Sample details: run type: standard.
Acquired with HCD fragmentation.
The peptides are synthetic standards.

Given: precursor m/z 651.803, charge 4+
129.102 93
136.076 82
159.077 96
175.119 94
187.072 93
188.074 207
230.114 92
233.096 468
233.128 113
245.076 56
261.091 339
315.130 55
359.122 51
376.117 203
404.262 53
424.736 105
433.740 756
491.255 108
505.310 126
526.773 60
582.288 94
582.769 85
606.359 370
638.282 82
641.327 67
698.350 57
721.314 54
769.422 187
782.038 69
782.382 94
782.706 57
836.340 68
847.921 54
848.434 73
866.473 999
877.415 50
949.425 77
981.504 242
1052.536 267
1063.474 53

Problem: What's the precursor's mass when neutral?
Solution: (m/z − 1.00728) × 4 = 2603.183 Da.

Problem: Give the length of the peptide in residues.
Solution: It has 23 residues.

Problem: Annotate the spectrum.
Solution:
m/z 175.119: y1
m/z 404.262: y3
m/z 505.310: y4
m/z 606.359: y5
m/z 769.422: y6
m/z 866.473: y7
m/z 433.740: y7^2
m/z 981.504: y8
m/z 491.255: y8^2
m/z 1052.536: y9
m/z 526.773: y9^2
m/z 641.327: y11^2
m/z 698.350: y12^2
m/z 847.921: y15^2
m/z 782.038: y21^3
m/z 261.091: b2
m/z 376.117: b3
m/z 424.736: y7-H2O^2
m/z 582.288: y10-NH3^2
m/z 233.096: a2
m/z 159.077: internal DA-CO
m/z 187.072: internal DA
m/z 230.114: internal TQ
m/z 245.076: internal ED
m/z 315.130: internal QAD
m/z 359.122: internal DAGD
m/z 136.076: Y immonium

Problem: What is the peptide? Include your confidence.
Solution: MEDAGDYKADINTQADPYTTTKR
Match probability: 99%
Also possible: none in contention

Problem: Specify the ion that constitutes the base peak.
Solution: Assignment for m/z 866.473: y7, i.e. the last 7 residues (PYTTTKR), charge 1+.

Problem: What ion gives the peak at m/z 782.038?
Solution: m/z 782.038, ion y21^3, the last 21 residues (DAGDYKADINTQADPYTTTKR), charge 3+.